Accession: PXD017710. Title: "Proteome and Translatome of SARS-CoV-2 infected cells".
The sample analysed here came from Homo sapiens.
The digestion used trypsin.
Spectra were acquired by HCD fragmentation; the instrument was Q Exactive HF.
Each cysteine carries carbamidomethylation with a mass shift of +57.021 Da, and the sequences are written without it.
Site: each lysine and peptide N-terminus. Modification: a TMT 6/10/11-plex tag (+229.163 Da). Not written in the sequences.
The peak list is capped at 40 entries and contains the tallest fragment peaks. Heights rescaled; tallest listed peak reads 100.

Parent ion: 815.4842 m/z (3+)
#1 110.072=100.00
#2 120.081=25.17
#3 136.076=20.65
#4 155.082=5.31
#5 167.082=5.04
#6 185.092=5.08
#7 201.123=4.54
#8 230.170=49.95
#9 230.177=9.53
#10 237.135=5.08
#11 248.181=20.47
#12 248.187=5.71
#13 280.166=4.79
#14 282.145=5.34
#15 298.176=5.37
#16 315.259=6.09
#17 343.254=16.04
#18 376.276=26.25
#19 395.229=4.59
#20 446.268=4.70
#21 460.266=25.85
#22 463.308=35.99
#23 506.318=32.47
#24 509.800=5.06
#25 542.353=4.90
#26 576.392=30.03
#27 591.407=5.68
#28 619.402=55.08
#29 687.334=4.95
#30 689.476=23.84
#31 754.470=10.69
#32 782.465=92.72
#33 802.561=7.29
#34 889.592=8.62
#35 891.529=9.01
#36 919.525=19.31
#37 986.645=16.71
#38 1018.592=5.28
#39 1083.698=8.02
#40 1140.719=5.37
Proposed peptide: LYIYHVTGQGPPSLLLSK - confident, 99%
PTMs: only the fixed ones | Chemical formula: C110[13C]8H188N24[15N]2O29 | Cleavages seen: 15 of 17 | From protein: Protein FAM91A1 (FAM91A1, Q658Y4) | Residues: 536-553 | Organism: Homo sapiens | Observed mass: 2443.431 Da | Order not fixed by the main ion series: T7-Q9
Matched peaks:
110.072: immonium H
136.076: immonium Y
155.082: int(GP)
167.082: int(PS-H2O)
185.092: int(PS)
201.123: int(VT)
230.170: cleaved tag
237.135: int(HV)
280.166: int(PSL-H2O)
282.145: int(PPS)
298.176: int(PSL)
315.259: a1
343.254: b1
376.276: y1
395.229: int(PPSL)
460.266: b5++
463.308: y2
506.318: b2
509.800: b6++
542.353: y8++
576.392: y3
591.407: a3
619.402: b3
689.476: y4
754.470: a4
782.465: b4
802.561: y5
889.592: y6
891.529: a5
919.525: b5
986.645: y7
1018.592: b6
1083.698: y8
1140.719: y9